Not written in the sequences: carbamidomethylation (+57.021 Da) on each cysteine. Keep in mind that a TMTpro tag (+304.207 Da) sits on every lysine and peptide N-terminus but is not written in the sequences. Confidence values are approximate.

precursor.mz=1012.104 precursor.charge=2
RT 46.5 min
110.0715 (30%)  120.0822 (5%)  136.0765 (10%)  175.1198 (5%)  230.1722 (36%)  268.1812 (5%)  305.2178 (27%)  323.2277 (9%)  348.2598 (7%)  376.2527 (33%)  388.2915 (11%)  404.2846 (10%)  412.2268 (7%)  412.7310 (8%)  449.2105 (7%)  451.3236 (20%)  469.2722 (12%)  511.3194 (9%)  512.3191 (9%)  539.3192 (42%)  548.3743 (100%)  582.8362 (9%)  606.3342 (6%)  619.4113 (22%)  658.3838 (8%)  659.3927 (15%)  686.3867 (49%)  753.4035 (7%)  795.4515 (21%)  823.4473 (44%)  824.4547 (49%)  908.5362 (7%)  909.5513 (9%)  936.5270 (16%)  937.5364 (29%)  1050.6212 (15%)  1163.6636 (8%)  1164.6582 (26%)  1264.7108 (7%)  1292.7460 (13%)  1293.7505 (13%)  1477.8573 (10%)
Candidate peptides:
* AYFHLLNQIAPK [99%]
Calculated mass: 2022.1912 Da | Matched intensity: 58% | Cleavages seen: 9 of 11 | Observed mass: 2022.193 Da | Residues the ladder does not order: L6-N7, Q8-I9
Fragment assignments:
110.0715 (30%)[imm H]  120.0822 (5%)[imm F]  136.0765 (10%)[imm Y]  175.1198 (5%)[?]  230.1722 (36%)[?]  268.1812 (5%)[?]  305.2178 (27%)[whole tag]  323.2277 (9%)[?]  348.2598 (7%)[a1]  376.2527 (33%)[b1]  388.2915 (11%)[?]  404.2846 (10%)[?]  412.2268 (7%)[?]  412.7310 (8%)[?]  449.2105 (7%)[?]  451.3236 (20%)[y1]  469.2722 (12%)[?]  511.3194 (9%)[a2]  512.3191 (9%)[?]  539.3192 (42%)[b2]  548.3743 (100%)[y2]  582.8362 (9%)[?]  606.3342 (6%)[?]  619.4113 (22%)[y3]  658.3838 (8%)[a3]  659.3927 (15%)[?]  686.3867 (49%)[b3]  753.4035 (7%)[?]  795.4515 (21%)[a4]  823.4473 (44%)[b4]  824.4547 (49%)[?]  908.5362 (7%)[a5]  909.5513 (9%)[?]  936.5270 (16%)[b5]  937.5364 (29%)[?]  1050.6212 (15%)[?]  1163.6636 (8%)[b7]  1164.6582 (26%)[?]  1264.7108 (7%)[?]  1292.7460 (13%)[?]  1293.7505 (13%)[?]  1477.8573 (10%)[?]

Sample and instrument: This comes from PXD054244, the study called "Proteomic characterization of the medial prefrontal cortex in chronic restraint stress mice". Species: Mus musculus. The digest was prepared with trypsin. MS/MS acquired on Orbitrap Fusion Lumos.